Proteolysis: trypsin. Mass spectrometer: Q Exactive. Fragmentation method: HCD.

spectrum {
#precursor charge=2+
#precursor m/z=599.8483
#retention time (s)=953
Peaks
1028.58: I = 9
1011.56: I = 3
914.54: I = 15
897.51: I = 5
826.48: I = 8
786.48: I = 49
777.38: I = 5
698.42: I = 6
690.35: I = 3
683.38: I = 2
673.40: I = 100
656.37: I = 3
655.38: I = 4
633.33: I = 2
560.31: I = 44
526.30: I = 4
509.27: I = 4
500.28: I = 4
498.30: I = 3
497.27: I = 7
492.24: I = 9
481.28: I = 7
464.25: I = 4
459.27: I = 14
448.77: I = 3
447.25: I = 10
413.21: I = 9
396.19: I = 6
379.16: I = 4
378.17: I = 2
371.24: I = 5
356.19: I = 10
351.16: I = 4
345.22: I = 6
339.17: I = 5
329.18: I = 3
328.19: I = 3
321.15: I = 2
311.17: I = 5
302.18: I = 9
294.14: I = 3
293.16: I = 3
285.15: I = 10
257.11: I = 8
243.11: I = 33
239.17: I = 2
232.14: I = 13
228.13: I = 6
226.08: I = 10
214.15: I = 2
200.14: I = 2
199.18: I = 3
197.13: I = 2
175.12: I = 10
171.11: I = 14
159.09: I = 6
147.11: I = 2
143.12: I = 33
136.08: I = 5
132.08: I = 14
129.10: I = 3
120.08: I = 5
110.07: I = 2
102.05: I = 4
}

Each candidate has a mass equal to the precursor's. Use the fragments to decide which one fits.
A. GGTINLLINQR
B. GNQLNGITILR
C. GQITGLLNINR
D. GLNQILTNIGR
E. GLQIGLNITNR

Answer: D

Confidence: secure
Assigned peaks: 175.12 (y1+ +R) | 232.14 (y2+ +G) | 345.22 (y3+ +I) | 459.27 (y4+ +N) | 560.31 (y5+ +T) | 673.40 (y6+ +L) | 786.48 (y7+ +I) | 914.54 (y8+ +Q) | 1028.58 (y9+ +N) | 171.11 (b2+ +GL) | 285.15 (b3+ +N) | 413.21 (b4+ +Q) | 526.30 (b5+ +I) | 328.19 (y3-NH3+) | 655.38 (y6-H2O+) | 656.37 (y6-NH3+) | 897.51 (y8-NH3+) | 448.77 (y8-H2O++) | 1011.56 (y9-NH3+) | 396.19 (b4-NH3+) | 509.27 (b5-NH3+) | 143.12 (a2+) | 498.30 (a5+) | 200.14 (internal-LN-CO) | 228.13 (internal-LN) | 243.11 (internal-NQ) | 311.17 (internal-LTN-H2O) | 329.18 (internal-LTN)